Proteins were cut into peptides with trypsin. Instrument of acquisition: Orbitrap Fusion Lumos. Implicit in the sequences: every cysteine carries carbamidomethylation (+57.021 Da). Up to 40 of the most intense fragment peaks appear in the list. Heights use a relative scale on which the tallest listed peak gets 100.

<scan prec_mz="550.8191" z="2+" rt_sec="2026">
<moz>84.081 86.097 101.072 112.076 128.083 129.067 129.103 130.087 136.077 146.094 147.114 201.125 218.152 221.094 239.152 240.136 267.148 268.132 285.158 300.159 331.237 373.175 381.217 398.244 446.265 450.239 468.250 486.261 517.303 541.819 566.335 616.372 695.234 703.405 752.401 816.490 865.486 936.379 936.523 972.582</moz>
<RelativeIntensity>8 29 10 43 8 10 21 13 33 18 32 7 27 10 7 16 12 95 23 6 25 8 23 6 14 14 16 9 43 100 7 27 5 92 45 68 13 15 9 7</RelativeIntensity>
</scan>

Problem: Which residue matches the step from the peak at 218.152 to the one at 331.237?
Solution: That is a gap of 113.085, so it matches leucine or isoleucine (L/I) (residue mass 113.084).

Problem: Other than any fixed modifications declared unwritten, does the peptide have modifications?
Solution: Yes, namely formylation on K2.

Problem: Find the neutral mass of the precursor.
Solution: A neutral mass of 1099.624 Da follows from (m/z − 1.00728) × 2.

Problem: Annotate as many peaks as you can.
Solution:
- immonium K-NH3, 84.081
- immonium L/I, 86.097
- a1, 101.072
- y1-H2O, 129.103
- y1-NH3, 130.087
- y1, 147.114
- y2-NH3, 201.125
- y2, 218.152
- b2-H2O, 267.148
- b2-NH3, 268.132
- b2, 285.158
- internal ADL, 300.159
- y3, 331.237
- internal SVAD, 373.175
- b3-NH3, 381.217
- b3, 398.244
- y4, 446.265
- b4-NH3, 468.250
- y5, 517.303
- precursor-H2O²⁺, 541.819
- b5-H2O, 566.335
- y6, 616.372
- y7, 703.405
- b7-H2O, 752.401
- y8, 816.490
- b8-H2O, 865.486
- b9-H2O, 936.523
- y9, 972.582

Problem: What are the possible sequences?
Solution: QK[+27.9949]LSVADLAK [90%]